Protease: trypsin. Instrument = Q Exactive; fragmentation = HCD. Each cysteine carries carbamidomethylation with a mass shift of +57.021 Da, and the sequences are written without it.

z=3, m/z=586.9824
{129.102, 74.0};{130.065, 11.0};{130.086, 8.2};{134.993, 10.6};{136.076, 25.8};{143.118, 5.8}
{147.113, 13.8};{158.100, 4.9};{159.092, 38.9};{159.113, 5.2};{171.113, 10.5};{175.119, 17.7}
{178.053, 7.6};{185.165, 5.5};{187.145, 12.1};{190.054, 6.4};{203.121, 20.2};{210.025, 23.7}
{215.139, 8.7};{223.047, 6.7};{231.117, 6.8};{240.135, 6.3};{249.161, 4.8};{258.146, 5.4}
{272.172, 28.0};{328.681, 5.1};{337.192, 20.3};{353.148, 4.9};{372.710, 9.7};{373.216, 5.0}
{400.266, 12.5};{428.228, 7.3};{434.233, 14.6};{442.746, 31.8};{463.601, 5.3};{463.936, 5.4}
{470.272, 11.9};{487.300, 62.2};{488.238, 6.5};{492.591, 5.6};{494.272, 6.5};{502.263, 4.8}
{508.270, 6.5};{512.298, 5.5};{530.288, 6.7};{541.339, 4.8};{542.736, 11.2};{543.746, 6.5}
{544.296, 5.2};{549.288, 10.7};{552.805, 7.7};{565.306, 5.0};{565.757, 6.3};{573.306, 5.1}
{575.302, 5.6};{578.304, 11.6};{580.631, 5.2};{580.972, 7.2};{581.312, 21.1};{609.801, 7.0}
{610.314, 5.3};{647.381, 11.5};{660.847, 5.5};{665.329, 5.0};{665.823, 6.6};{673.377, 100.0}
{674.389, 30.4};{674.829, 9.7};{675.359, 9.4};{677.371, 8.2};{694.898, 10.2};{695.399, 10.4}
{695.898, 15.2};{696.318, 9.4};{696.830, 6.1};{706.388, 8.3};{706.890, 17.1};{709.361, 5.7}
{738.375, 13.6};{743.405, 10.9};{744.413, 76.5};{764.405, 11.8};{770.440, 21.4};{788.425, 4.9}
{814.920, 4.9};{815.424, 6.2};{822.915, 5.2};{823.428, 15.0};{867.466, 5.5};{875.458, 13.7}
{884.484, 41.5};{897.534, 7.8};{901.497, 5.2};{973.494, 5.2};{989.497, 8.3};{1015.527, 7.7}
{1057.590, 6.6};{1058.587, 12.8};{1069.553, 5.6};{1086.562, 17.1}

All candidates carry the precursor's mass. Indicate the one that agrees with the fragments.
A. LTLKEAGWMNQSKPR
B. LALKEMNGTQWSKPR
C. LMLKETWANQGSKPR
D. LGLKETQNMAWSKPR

D; LGLKETQNMAWSKPR.

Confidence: almost certain
Matched peaks:
* 673.377 = y5
* 744.413 = y6
* 487.300 = y4
* 884.484 = b8
* 159.092 = W immonium
* 442.746 = b8²⁺
* 272.172 = y2
* 770.440 = b7
* 581.312 = prec-NH3³⁺
* 337.192 = y5²⁺
* 175.119 = y1
* 1086.562 = b10
* 823.428 = y14²⁺
* 434.233 = b8-NH3²⁺
* 875.458 = y7
* 738.375 = y12²⁺
* 400.266 = y3
* 470.272 = y4-NH3
* 549.288 = y14³⁺
* 171.113 = b2
* 372.710 = y6²⁺
* 989.497 = y8
* 1015.527 = b9
* 580.972 = prec-H2O³⁺
* 609.801 = y10²⁺
* 665.823 = y11-NH3²⁺
* 508.270 = b9²⁺
* 240.135 = int(KE-H2O)
* 815.424 = y14-NH3²⁺ M+1
* 143.118 = a2
* 867.466 = b8-NH3
* 258.146 = int(KE)
* 328.681 = y5-NH3²⁺
* 665.329 = y11-H2O²⁺
* 814.920 = y14-NH3²⁺
* 541.339 = b5